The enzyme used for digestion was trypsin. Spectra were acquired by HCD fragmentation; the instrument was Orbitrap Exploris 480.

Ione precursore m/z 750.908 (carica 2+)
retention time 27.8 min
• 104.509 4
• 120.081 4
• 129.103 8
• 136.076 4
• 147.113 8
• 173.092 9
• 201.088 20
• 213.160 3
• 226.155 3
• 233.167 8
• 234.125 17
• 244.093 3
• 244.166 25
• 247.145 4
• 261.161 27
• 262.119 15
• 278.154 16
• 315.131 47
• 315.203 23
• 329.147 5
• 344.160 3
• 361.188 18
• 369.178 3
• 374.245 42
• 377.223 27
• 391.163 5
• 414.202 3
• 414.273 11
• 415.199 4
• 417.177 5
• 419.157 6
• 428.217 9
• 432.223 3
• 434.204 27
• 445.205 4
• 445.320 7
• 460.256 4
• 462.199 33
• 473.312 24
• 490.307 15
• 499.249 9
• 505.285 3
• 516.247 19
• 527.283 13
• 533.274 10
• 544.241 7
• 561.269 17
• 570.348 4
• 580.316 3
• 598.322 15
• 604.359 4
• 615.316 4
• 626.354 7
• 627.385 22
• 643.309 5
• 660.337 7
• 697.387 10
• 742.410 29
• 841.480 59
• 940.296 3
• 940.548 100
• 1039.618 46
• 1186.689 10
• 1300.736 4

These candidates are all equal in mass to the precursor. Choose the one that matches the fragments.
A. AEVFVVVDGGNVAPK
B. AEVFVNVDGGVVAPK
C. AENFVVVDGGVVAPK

Choice C (AENFVVVDGGVVAPK).

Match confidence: 99%
Peaks accounted for: immonium F at 120.08 | y1-H2O at 129.10 | y1 at 147.11 | a2 at 173.09 | b2 at 201.09 | y2-H2O at 226.16 | internal NF-CO at 234.13 | internal EN at 244.09 | y2 at 244.17 | internal FV at 247.15 | internal NF at 262.12 | b3 at 315.13 | y3 at 315.20 | internal VDGG at 329.15 | internal NFV at 361.19 | internal ENF at 391.16 | y4 at 414.27 | a4 at 434.20 | internal NFVV at 460.26 | b4 at 462.20 | a5 at 533.27 | b5-NH3 at 544.24 | b5 at 561.27 | y7 at 627.39 | b6-NH3 at 643.31 | b6 at 660.34 | y8 at 742.41 | y9 at 841.48 | y10 at 940.55 | y11 at 1039.62 | y12 at 1186.69 | y13 at 1300.74